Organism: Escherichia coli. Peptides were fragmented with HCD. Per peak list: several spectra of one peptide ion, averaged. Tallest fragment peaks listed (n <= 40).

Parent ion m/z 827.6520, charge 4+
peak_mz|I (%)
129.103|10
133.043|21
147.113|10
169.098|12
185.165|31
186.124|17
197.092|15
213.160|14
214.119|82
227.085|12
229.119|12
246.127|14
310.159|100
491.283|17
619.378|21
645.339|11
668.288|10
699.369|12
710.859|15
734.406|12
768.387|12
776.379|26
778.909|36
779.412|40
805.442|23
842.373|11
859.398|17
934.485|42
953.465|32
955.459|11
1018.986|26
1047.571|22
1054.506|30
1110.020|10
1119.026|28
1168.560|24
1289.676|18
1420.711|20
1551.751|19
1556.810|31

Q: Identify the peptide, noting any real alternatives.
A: VNVGDTLC[+57.0215]IVEAMK[+226.0776]MMNQIEADKSGTVK [almost certain]

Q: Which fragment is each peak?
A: 129.103 y1-H2O+, 133.043 imm. C(cam), 147.113 y1+, 185.165 IV-CO internal, 186.124 a2+, 197.092 b2-NH3+, 213.160 IV internal, 214.119 b2+, 229.119 VE internal, 491.283 y5+, 619.378 y6+, 645.339 y12++, 699.369 b7+, 710.859 y13++, 734.406 y7+, 776.379 y14++, 805.442 y8+, 842.373 b8-NH3+, 859.398 b8+, 934.485 y9+, 953.465 y15++, 955.459 b9-NH3+, 1018.986 y16++, 1047.571 y10+, 1054.506 y17++, 1110.020 y18-H2O++, 1119.026 y18++, 1168.560 y19++, 1289.676 y12+, 1420.711 y13+, 1551.751 y14+

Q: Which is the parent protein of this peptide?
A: Biotin carboxyl carrier protein of acetyl-CoA carboxylase (accB, P0ABD8), residues 109 to 136.

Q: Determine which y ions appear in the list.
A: y1, y5, y6, y7, y8, y9, y10, y12, y13, y14, y15, y16, y17, y18 and y19.